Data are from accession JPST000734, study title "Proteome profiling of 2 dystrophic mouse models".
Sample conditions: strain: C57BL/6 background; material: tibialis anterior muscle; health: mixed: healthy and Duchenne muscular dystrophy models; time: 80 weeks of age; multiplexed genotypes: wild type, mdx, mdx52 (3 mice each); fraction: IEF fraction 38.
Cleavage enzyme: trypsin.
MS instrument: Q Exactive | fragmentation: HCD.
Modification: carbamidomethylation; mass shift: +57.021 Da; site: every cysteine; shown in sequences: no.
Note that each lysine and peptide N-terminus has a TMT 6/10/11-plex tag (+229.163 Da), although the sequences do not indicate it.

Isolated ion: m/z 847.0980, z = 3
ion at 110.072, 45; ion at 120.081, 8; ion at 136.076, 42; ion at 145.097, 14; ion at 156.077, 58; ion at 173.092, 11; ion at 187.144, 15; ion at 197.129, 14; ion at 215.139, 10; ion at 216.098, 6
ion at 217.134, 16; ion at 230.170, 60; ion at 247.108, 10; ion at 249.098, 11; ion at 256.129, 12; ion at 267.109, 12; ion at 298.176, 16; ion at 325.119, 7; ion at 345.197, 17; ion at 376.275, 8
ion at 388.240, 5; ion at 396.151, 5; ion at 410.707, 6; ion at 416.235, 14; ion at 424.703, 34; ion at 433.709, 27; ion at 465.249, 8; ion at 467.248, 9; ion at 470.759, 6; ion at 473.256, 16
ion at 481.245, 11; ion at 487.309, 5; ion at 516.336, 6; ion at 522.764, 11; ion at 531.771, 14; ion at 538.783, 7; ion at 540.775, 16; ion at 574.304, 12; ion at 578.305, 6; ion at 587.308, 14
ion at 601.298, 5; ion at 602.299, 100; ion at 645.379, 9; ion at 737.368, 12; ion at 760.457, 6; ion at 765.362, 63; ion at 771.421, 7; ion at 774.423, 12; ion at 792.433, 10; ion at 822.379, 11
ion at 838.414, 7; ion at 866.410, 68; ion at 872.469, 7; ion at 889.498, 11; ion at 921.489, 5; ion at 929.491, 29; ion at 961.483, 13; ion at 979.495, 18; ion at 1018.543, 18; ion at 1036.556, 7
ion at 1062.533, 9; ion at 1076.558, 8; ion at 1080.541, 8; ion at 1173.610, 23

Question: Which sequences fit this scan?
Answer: DAGEYTITATNPFGTKEEH
Confidence in the match: 99%
Runners-up: n/a

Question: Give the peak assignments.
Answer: 156.077 is y1, 771.421 is y4, 872.469 is y5, 929.491 is y6, 465.249 is y6²⁺, 1076.558 is y7, 538.783 is y7²⁺, 1173.610 is y8, 587.308 is y8²⁺, 1062.533 is y17²⁺, 345.197 is b1, 416.235 is b2, 473.256 is b3, 602.299 is b4, 765.362 is b5, 866.410 is b6, 979.495 is b7, 1080.541 is b8, 267.109 is y2-H2O, 396.151 is y3-H2O, 578.305 is y8-H2O²⁺, 961.483 is b7-H2O, 388.240 is a2, 574.304 is a4, 737.368 is a5, 838.414 is a6, 145.097 is internal TA-CO, 173.092 is internal TA, 187.144 is internal TI-CO, 197.129 is internal TI-H2O, 215.139 is internal TI, 216.098 is internal TN, 487.309 is internal KE, 516.336 is internal GTK, 645.379 is internal GTKE, 760.457 is internal PFGTK, 889.498 is internal PFGTKE, 110.072 is imm H, 120.081 is imm F, 136.076 is imm Y, 230.170 is cleaved tag

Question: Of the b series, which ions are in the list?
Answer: b1, b2, b3, b4, b5, b6, b7 and b8.

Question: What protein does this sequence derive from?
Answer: Titin (Ttn, A2ASS6), residues 22235 to 22253.

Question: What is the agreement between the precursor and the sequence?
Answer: The calculated m/z equals 847.0954; accordingly, the error equals +3.1 ppm.